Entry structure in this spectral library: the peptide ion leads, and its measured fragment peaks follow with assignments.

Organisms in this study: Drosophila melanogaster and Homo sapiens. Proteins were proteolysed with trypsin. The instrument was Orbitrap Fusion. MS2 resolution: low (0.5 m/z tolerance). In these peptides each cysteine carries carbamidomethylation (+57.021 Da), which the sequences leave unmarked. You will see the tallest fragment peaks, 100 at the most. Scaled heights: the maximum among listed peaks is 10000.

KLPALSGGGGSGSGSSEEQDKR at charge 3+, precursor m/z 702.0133
  mz:110.21 int:956
  mz:129.07 int:8196
  mz:130.11 int:730
  mz:140.97 int:1397
  mz:168.97 int:2204
  mz:175.04 int:841 (y1)
  mz:183.22 int:729
  mz:197.95 int:717
  mz:226.31 int:972
  mz:242.16 int:1864 (b2)
  mz:282.17 int:1533
  mz:303.27 int:3021 (y2)
  mz:350.99 int:1194
  mz:369.26 int:1198
  mz:424.12 int:752
  mz:444.70 int:744
  mz:445.73 int:740
  mz:454.60 int:806
  mz:467.17 int:753
  mz:482.22 int:758
  mz:483.18 int:865
  mz:489.30 int:841
  mz:490.29 int:960
  mz:505.76 int:772
  mz:523.75 int:798
  mz:533.04 int:915
  mz:543.13 int:747
  mz:546.32 int:743 (y4)
  mz:553.32 int:796
  mz:555.41 int:1064
  mz:562.20 int:769
  mz:590.42 int:784 (y11++)
  mz:600.10 int:1568
  mz:613.20 int:813
  mz:615.19 int:745
  mz:615.95 int:1327
  mz:621.51 int:6268
  mz:622.20 int:2848
  mz:622.94 int:793
  mz:657.21 int:1844
  mz:659.36 int:1069
  mz:662.42 int:1153 (y13++)
  mz:664.27 int:1385
  mz:665.42 int:1000
  mz:672.02 int:1008
  mz:673.96 int:1145
  mz:675.17 int:1143
  mz:676.50 int:885
  mz:678.86 int:1023
  mz:680.88 int:997
  mz:684.25 int:1390
  mz:685.64 int:1172
  mz:689.88 int:814
  mz:690.71 int:1054 (y14++)
  mz:696.17 int:1829 (prec-H2O+++)
  mz:699.53 int:1911
  mz:704.65 int:837
  mz:710.27 int:742 (y15-H2O++)
  mz:719.47 int:907 (y15++)
  mz:738.51 int:904
  mz:741.24 int:1071
  mz:747.85 int:2933 (y16++)
  mz:748.88 int:820
  mz:750.16 int:904
  mz:752.73 int:1260
  mz:759.01 int:773
  mz:762.87 int:896
  mz:772.94 int:714
  mz:775.23 int:867
  mz:783.05 int:995
  mz:785.09 int:748
  mz:791.34 int:5080 (y17++)
  mz:822.46 int:746
  mz:829.12 int:750
  mz:830.09 int:1021
  mz:840.23 int:1133
  mz:846.35 int:723
  mz:848.01 int:3053 (y18++)
  mz:848.93 int:1496
  mz:849.67 int:880
  mz:860.51 int:1306
  mz:865.99 int:1482
  mz:874.55 int:731
  mz:883.55 int:2914 (y19++)
  mz:884.32 int:1400
  mz:891.34 int:948 (y7)
  mz:901.38 int:818 (b20++)
  mz:913.45 int:813
  mz:915.76 int:895
  mz:922.81 int:1340
  mz:923.81 int:1129
  mz:932.06 int:10000 (y20++)
  mz:932.93 int:4484
  mz:959.28 int:965
  mz:960.48 int:1133 (y8-H2O)
  mz:978.30 int:924 (y8)
  mz:979.59 int:1200
  mz:989.06 int:1167
  mz:1035.37 int:995 (y9)
  mz:1126.64 int:834 (b14)
Estimated confidence: 0.99

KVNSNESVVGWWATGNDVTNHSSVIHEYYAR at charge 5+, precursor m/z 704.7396
  mz:110.23 int:511
  mz:120.13 int:531
  mz:129.12 int:1218
  mz:130.07 int:1942
  mz:132.18 int:1060
  mz:136.11 int:563 (Y immonium)
  mz:158.19 int:535
  mz:159.12 int:10000 (W immonium)
  mz:160.09 int:1091
  mz:170.03 int:588
  mz:173.13 int:536
  mz:175.14 int:622 (y1)
  mz:187.11 int:895
  mz:213.17 int:588
  mz:214.20 int:618
  mz:216.12 int:1066
  mz:228.18 int:1409 (b2)
  mz:230.17 int:989
  mz:244.12 int:1373
  mz:258.14 int:807
  mz:342.21 int:903 (b3)
  mz:343.19 int:568
  mz:345.20 int:574
  mz:371.30 int:941
  mz:419.79 int:1633 (y6++)
  mz:420.91 int:656
  mz:430.18 int:728
  mz:476.27 int:699 (y7++)
  mz:486.34 int:537
  mz:526.30 int:506
  mz:534.79 int:2386
  mz:559.27 int:490
  mz:572.26 int:1603 (y4)
  mz:573.33 int:494 (y4 isotope)
  mz:574.61 int:905
  mz:576.75 int:947
  mz:591.88 int:897
  mz:597.52 int:596
  mz:612.84 int:780 (y10++)
  mz:618.32 int:501
  mz:621.92 int:790
  mz:635.77 int:851 (y16+++)
  mz:648.47 int:816
  mz:649.24 int:628
  mz:654.90 int:3530 (y17+++)
  mz:672.27 int:1041 (b6)
  mz:676.66 int:626
  mz:681.46 int:1180 (y11++)
  mz:682.49 int:1805
  mz:686.21 int:780
  mz:688.51 int:4517 (y18+++)
  mz:689.42 int:677
  mz:695.35 int:595
  mz:700.37 int:572
  mz:701.24 int:1757 (y5)
  mz:702.28 int:586 (y5 isotope)
  mz:707.06 int:614
  mz:712.25 int:3860 (y19+++)
  mz:729.70 int:586
  mz:738.37 int:948 (y12++)
  mz:741.25 int:888 (b7-H2O)
  mz:742.16 int:808
  mz:759.21 int:1326 (b7)
  mz:760.27 int:1385
  mz:762.51 int:534
  mz:768.58 int:2583
  mz:774.18 int:1089 (y20+++)
  mz:780.45 int:542
  mz:788.75 int:1367
  mz:789.38 int:1713
  mz:830.45 int:609
  mz:838.42 int:3145 (y6 or y14++)
  mz:839.36 int:1364
  mz:840.30 int:825
  mz:841.31 int:638
  mz:858.34 int:2830 (b8)
  mz:859.38 int:1207 (b8 isotope)
  mz:895.71 int:710
  mz:896.41 int:922 (y15++)
  mz:951.37 int:955 (y7)
  mz:952.52 int:781
  mz:953.44 int:1094 (y16++)
  mz:957.42 int:1105 (b9)
  mz:958.32 int:474 (b9 isotope)
  mz:971.42 int:1199
  mz:972.66 int:771
  mz:981.62 int:3010 (y17++)
  mz:982.52 int:1058
  mz:1014.44 int:2153 (b10)
  mz:1015.42 int:1050 (b10 isotope)
  mz:1023.04 int:493
  mz:1032.15 int:3733 (y18++)
  mz:1033.02 int:1262
  mz:1050.43 int:558 (y8)
  mz:1058.64 int:580
  mz:1067.62 int:2244 (y19++)
  mz:1068.52 int:3103
  mz:1160.66 int:597 (y20++)
  mz:1200.47 int:558 (b11)
  mz:1224.43 int:476
Estimated confidence: 0.99